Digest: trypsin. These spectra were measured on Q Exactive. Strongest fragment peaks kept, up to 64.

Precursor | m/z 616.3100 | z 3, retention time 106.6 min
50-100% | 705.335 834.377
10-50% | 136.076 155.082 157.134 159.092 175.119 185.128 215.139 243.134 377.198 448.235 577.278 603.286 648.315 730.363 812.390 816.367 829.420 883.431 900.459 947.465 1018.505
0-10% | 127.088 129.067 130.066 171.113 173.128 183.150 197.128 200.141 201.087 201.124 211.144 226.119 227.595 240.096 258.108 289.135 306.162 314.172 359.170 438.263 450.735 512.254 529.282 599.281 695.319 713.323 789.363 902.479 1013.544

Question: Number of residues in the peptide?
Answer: Its length is 18 residues.

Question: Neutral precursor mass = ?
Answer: A neutral mass of 1845.908 Da follows from (m/z − 1.00728) × 3.

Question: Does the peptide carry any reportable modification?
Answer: Modifications to report: none.

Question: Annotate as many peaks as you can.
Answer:
175.119  y1
306.162  y2
377.198  y3
448.235  y4
577.278  y5
648.315  y6
705.335  y7
834.377  y8
947.465  y9
1018.505  y10
155.082  b2
529.282  b5
829.420  b8
900.459  b9
1013.544  b10
289.135  y2-NH3
816.367  y8-H2O
512.254  b5-NH3
599.281  b6-NH3
713.323  b7-NH3
812.390  b8-NH3
883.431  b9-NH3
127.088  a2
129.067  int GA
157.134  int AL-CO
171.113  int VA
173.128  int LS-CO
185.128  int AL
201.087  int AE
201.124  int LS
215.139  int LE-CO
243.134  int LE
258.108  int EGA
314.172  int ALE
359.170  int PFN

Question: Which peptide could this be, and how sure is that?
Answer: {"GPFNLSNVALEGAEAAMR": 0.99}

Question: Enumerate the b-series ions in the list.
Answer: b2, b5, b8, b9 and b10.

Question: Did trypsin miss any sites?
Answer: No missed cleavages.